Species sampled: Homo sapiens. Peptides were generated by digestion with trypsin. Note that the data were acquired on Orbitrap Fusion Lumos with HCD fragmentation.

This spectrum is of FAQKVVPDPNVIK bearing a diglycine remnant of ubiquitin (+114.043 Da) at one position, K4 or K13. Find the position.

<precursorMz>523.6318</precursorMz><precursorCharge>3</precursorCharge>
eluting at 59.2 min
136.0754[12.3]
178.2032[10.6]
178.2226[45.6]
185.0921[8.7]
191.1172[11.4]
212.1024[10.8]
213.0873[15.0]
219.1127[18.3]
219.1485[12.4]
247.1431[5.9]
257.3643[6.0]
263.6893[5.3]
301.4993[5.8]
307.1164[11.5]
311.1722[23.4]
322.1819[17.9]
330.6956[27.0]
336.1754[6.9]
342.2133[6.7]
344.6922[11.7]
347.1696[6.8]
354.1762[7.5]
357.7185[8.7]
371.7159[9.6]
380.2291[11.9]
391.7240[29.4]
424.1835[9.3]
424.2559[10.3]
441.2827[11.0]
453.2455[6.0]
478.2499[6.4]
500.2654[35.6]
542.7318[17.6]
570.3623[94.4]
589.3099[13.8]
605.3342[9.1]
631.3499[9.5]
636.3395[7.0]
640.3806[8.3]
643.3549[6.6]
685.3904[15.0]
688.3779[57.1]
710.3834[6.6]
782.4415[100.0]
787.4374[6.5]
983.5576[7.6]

The peptide is FAQK[+114.0429]VVPDPNVIK; the site is K4. For y5 at 570.3623, b5 at 688.3779 and y7 at 782.4415, K4 gives a match and placement on K13 gives none.

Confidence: 99%
What each peak is:
y5: 570.3623
y6: 685.3904
y7: 782.4415
y7++: 391.7240
b2: 219.1127
b3: 347.1696
b4: 589.3099
b5: 688.3779
b5++: 344.6922
b8++: 500.2654
b5-NH3++: 336.1754
a2: 191.1172
int(PD-CO): 185.0921
int(PN): 212.1024
int(PD): 213.0873
int(PNV): 311.1722
int(K[+114.0429]V): 342.2133
int(PDPN): 424.1835
int(PNVI): 424.2559
int(K[+114.0429]VV): 441.2827
int(PDPNVI): 636.3395